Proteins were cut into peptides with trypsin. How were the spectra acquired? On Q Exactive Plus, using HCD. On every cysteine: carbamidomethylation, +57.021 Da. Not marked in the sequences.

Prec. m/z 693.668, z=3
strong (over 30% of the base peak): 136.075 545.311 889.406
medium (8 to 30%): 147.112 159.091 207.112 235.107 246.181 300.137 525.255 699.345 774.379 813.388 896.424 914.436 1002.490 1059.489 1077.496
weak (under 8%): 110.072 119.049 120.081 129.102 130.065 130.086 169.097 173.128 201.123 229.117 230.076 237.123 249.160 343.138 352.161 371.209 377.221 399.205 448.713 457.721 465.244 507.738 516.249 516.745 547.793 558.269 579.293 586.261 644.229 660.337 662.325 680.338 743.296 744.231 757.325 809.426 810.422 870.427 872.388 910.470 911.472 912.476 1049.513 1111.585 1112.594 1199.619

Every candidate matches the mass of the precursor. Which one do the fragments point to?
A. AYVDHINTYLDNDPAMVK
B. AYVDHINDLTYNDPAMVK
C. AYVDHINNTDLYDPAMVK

Answer: A, AYVDHINTYLDNDPAMVK.

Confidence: almost certain, 99%
Peak assignments:
y1	147.112
y2	246.181
y3	377.221
y5	545.311
y6	660.337
y7	774.379
y8	889.406
y9	1002.490
b2	235.107
b5	586.261
b6	699.345
b7	813.388
b8	914.436
b8 2+	457.721
b9	1077.496
y1-H2O	129.102
y1-NH3	130.086
y8-NH3	872.388
b8-H2O	896.424
b8-H2O 2+	448.713
b9-H2O	1059.489
a2	207.112
a5	558.269
internal PA	169.097
internal LD-CO	201.123
internal LD	229.117
internal DN	230.076
internal PAM	300.137
internal VDH	352.161
internal PAMV	399.205
internal VDHI	465.244
imm(H)	110.072
imm(Y)	136.075